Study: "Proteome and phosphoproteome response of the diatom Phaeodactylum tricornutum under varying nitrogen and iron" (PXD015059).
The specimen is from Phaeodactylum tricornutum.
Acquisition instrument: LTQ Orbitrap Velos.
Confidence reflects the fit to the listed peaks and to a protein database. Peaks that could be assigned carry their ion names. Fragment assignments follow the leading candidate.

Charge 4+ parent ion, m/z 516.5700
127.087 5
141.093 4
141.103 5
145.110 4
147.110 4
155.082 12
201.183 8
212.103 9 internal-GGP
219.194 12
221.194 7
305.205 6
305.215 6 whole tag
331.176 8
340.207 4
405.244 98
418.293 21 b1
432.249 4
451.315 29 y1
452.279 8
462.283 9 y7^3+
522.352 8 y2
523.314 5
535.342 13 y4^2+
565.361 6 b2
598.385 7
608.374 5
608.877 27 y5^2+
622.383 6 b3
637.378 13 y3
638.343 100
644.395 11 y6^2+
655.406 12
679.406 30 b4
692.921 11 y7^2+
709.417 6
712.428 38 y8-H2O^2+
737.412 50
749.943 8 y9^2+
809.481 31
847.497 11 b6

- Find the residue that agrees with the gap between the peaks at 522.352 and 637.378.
  Between the peaks lies a gap of 115.026, matching aspartate (D), for which the residue mass is 115.027.

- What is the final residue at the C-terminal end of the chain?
  The residue is lysine (K).

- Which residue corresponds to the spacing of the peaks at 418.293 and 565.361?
  The residue matching the gap of 147.068 is phenylalanine (F), residue mass 147.068.

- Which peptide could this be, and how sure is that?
  (itraq8)-LFGGPAFK(itraq8)DAK(itraq8)
How sure: almost certain

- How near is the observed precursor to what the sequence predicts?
  Expected m/z 516.5659; deviation +8.0 ppm.

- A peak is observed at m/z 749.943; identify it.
  m/z 749.943 is identified as y9^2+, representing the last 9 residues (GGPAFKDAK), charge 2+.

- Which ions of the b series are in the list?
  b1, b2, b3, b4 and b6.